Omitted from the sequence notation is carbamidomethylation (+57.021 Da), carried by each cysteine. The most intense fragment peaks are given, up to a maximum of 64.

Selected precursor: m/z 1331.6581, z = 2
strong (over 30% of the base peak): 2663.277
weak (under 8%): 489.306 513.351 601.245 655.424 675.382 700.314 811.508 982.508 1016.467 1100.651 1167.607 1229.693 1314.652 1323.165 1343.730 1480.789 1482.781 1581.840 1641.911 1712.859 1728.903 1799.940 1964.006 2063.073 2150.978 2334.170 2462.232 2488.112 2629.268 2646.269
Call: AEEGVDVYAFTHNETSTGVAAPIKR
Assignment confidence: 0.99
PTMs: none
Molecular formula: C116H180N32O40
Explained intensity: 25%
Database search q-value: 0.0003
Source protein: Phosphoserine aminotransferase (serC2, A0ABY3Z034)
Organism: Streptomyces rimosus
Precursor neutral mass: 2661.302 Da
Stretches of unproven order: A1-E2, E3-D6, T15-T17, G18-V19, P22-R25
Peak assignments:
m/z 513.35: y4+
m/z 655.42: y6+
m/z 811.51: y8+
m/z 1100.65: y11+
m/z 1229.69: y12+
m/z 1343.73: y13+
m/z 1480.79: y14+
m/z 1581.84: y15+
m/z 1728.90: y16+
m/z 1799.94: y17+
m/z 2462.23: y23+
m/z 601.25: b6+
m/z 700.31: b7+

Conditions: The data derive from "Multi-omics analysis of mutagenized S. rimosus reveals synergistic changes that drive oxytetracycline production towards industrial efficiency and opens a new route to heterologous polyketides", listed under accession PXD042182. This sample is of Streptomyces rimosus subsp. rimosus origin. Experimental condition: material: cells. Digest: trypsin. Instrument for these spectra: Q Exactive HF. Fragments with a clear isotope pattern were recalculated as singly charged ions.